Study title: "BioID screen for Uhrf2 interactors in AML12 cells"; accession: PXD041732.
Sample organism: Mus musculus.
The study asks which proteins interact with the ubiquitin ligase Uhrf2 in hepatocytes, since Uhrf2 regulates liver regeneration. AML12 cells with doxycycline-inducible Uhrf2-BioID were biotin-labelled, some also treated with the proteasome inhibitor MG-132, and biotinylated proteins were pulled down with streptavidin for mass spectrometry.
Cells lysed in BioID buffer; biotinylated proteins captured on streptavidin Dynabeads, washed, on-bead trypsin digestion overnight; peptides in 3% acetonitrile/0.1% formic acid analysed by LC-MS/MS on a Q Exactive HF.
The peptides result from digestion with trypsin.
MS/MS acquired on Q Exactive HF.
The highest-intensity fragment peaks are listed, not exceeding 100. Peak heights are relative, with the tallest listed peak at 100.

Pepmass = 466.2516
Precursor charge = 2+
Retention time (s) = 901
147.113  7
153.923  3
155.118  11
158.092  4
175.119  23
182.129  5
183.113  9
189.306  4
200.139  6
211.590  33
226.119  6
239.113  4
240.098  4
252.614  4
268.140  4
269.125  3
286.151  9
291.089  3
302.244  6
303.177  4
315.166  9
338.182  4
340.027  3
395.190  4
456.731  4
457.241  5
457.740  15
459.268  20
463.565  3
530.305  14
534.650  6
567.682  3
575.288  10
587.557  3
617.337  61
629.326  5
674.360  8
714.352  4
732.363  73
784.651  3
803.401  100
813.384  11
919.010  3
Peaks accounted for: y8+ 803.401, y7+ 732.363, y6+ 617.337, y1+ 175.119, y4+ 459.268, p-NH3++ 457.740, y5+ 530.305, b3+ 315.166, b2-NH3+ 183.113, y2-NH3+ 286.151, b2+ 200.139, b2-H2O+ 182.129, b7+ 629.326, y1-NH3+ 158.092, y7-H2O+ 714.352, y2+ 303.177
Hits:
#1 KADSAGVQR (confidence 99%)
Modified residues: none; Elemental formula: C37H66N14O14; Precursor mass error: +0.4 ppm; Share of listed intensity explained: 69%; Observed mass: 930.489 Da; Order not shown by the fragments: G6-V7